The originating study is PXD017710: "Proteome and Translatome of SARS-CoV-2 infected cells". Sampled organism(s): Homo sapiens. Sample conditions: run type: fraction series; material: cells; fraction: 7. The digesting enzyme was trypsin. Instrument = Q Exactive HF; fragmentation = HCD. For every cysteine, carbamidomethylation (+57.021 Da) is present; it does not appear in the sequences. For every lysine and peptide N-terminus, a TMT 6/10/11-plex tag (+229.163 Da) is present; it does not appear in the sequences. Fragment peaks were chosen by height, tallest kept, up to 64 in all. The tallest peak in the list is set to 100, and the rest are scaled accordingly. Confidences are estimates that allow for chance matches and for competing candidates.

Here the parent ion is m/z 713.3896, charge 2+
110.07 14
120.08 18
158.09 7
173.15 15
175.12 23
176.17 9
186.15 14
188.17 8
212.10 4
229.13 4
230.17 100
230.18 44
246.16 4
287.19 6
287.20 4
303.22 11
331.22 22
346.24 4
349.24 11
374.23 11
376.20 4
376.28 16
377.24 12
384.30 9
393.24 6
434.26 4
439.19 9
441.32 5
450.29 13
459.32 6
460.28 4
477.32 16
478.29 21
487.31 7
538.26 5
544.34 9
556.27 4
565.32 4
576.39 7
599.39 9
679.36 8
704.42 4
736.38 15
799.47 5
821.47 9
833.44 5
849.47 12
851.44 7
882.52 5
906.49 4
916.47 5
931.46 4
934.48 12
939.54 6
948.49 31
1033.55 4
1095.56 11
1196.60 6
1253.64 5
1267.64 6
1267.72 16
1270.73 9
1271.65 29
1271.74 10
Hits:
1. TFPGGSGTVFAR	99%
Mods: only the fixed ones; Formula: C62[13C]4H101N16[15N]O18; Calculated monoisotopic mass: 1424.7615 Da; Share of listed intensity explained: 44%; Backbone bonds with an ion: 8 of 11; Protein match: Polypeptide N-acetylgalactosaminyltransferase 2 (GALNT2, Q10471); Taxon: Homo sapiens; Measured neutral mass: 1424.765 Da; Cleavage: one end was not made by the enzyme; Stretches of unproven order: G4-G7
Peak identities: F immonium at 120.08; y1-NH3 at 158.09; y1 at 175.12; int PGG at 212.10; y2-NH3 at 229.13; tag ion at 230.17; y2 at 246.16; a1 at 303.22; b1 at 331.22; y3-NH3 at 376.20; a2 at 450.29; b2-H2O at 460.28; b2 at 478.29; b7 at 833.44; y9 at 851.44; a8 at 906.49; b8-H2O at 916.47; y10-NH3 at 931.46; b8 at 934.48; y10 at 948.49; b9 at 1033.55; y11 at 1095.56